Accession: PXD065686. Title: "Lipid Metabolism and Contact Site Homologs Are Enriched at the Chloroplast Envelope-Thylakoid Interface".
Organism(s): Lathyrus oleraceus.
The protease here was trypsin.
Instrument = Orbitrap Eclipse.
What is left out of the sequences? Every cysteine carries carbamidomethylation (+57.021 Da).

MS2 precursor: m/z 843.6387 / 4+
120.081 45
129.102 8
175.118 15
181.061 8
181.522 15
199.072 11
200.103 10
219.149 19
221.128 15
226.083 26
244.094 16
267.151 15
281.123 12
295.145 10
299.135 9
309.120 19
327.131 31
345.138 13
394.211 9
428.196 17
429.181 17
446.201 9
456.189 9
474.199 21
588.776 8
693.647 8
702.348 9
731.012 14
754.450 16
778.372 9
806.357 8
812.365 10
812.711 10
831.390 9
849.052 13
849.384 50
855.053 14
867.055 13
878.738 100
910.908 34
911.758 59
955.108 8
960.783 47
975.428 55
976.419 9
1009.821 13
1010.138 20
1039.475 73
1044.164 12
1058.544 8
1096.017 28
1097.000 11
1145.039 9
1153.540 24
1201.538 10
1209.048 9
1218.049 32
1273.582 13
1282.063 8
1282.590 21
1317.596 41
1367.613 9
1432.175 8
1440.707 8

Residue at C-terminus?
Arginine, i.e. R.

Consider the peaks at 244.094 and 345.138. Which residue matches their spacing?
The separation is 101.044, consistent with threonine (T) at residue mass 101.048.

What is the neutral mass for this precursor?
3370.526 Da. Working: subtract the proton mass 1.00728 from the m/z, then multiply by 4.

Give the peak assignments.
y1 +R 175.118
y9(2+) 588.776
y11(2+) +NL 702.348
y14(2+) +CQE 910.908
y15(2+) +E 975.428
y16(2+) +K 1039.475
y17(2+) +I 1096.017
y17(3+) 731.012
y18(2+) +D 1153.540
y19(2+) +E 1218.049
y19(3+) 812.365
y20(2+) +Q 1282.063
y20(3+) 855.053
y21(2+) +A 1317.596
y21(3+) 878.738
y22(3+) +V 911.758
y23(3+) +F 960.783
b2 +EN 244.094
b3 +T 345.138
y19-H2O(2+) 1209.048
y20-NH3(2+) 1273.582
y23-NH3(2+) 1432.175
b2-H2O 226.083
b3-H2O 327.131
b4-H2O 474.199
b16-NH3(2+) 976.419
int AQ 200.103
int FF-CO 267.151
int FF 295.145
int FFV 394.211
imm(F) 120.081

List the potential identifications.
ENTFFVAQEDIKECQENLANCEEELRR
Est. probability: 99%